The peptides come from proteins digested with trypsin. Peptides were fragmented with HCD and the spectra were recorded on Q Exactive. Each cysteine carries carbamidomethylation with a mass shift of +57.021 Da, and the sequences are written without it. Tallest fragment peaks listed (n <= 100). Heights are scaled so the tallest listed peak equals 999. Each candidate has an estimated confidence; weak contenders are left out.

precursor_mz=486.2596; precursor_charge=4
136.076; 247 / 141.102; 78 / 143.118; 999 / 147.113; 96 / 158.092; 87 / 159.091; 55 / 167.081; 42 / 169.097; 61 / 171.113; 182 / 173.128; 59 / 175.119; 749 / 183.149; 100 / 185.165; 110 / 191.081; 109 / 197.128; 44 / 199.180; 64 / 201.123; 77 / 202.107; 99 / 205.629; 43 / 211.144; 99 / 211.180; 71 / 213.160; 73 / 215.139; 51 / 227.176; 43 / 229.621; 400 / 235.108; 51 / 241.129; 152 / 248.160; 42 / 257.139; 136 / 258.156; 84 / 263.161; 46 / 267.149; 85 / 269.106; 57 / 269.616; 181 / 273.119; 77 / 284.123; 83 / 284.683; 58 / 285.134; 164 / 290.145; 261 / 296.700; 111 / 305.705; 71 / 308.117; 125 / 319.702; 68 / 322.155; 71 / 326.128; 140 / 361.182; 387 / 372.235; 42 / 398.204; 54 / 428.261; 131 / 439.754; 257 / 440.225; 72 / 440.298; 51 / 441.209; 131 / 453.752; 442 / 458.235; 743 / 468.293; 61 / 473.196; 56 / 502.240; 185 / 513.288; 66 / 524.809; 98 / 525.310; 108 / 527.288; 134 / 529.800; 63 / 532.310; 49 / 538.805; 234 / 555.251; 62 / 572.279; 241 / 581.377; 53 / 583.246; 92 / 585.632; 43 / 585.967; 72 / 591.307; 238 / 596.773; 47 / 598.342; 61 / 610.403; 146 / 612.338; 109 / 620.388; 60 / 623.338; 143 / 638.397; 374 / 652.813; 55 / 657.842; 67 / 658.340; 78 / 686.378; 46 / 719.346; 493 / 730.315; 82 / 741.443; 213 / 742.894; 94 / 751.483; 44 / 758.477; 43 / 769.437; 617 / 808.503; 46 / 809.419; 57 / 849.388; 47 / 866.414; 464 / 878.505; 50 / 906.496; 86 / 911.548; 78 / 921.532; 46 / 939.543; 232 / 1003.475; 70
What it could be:
1. GLTRPLIGMHFFNPADR	0.99
Modified residues: none; Monoisotopic mass: 1941.0043 Da; Precursor mass error: +2.6 ppm; Intensity explained: 65%; Backbone bonds with an ion: 14 of 16; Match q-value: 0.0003; Order taken from the database: G1-L2, T3-R4
Peak labels:
a2+: 143.118
y1+: 175.119
y4+: 458.235
y6+: 719.346
y7+: 866.414
y4++: 229.621
y3+: 361.182
b6+: 638.397
y2+: 290.145
y5+: 572.279
y15+++: 591.307
b10++: 538.805
b9+: 939.543
y8++: 502.240
b2+: 171.113
internal HF: 285.134
a6+: 610.403
internal GMH: 326.128
internal HF-CO: 257.139
b4+: 428.261
y4-NH3+: 441.209
b11++: 612.338
b5+: 525.310
internal PL-CO: 183.149
internal PL: 211.144
b13++: 742.894
y1-NH3+: 158.092
internal TR: 258.156
internal PAD: 284.123
internal PA-CO: 141.102
a9+: 911.548
y2-NH3+: 273.119
y4-H2O+: 440.225
y8+: 1003.475
b6++: 319.702
internal LI-CO: 199.180
b10-H2O++: 529.800
y5-NH3+: 555.251
internal PA: 169.097
internal LTRP: 468.293
b6-H2O+: 620.388
internal MH: 269.106
internal GMHF: 473.196
y11++: 652.813
internal LT: 215.139
y7-NH3+: 849.388
b9-H2O+: 921.532
b8+: 808.503
b5++: 263.161
internal LT-H2O: 197.128
b7+: 751.483
b4-H2O++: 205.629
internal LI: 227.176